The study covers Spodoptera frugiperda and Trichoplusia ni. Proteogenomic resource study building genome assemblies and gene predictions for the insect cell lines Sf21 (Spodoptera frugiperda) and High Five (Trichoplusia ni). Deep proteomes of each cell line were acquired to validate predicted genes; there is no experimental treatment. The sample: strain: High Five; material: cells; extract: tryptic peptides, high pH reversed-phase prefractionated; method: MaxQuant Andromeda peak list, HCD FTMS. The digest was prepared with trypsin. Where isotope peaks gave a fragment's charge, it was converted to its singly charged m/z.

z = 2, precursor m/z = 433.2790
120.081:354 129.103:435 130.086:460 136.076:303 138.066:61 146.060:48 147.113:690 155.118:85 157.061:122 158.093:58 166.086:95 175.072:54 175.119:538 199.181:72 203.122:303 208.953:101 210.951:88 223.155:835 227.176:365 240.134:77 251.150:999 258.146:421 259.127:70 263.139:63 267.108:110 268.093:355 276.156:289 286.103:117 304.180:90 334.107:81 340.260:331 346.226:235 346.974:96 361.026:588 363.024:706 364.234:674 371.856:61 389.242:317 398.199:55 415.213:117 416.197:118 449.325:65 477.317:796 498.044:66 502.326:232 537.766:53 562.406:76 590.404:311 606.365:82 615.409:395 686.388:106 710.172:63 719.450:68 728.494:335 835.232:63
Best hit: HLILLEK, 0.80; or HLLLLEK, 0.20
Mass alone cannot separate the I and L versions.
Neutral mass: 864.543 Da
Assigned peaks for the leading candidate: y(1)-H2O (129.10), y(1)-NH3 (130.09), y(1) (147.11), LI-CO internal (199.18), a(2) (223.16), LI internal (227.18), b(2) (251.15), y(2)-H2O (258.15), y(2)-NH3 (259.13), y(2) (276.16), LIL internal (340.26), b(3)-H2O (346.23), b(3) (364.23), y(3) (389.24), a(4) (449.33), b(4) (477.32), y(4) (502.33), a(5) (562.41), b(5) (590.40), y(5) (615.41), b(6) (719.45), y(6) (728.49)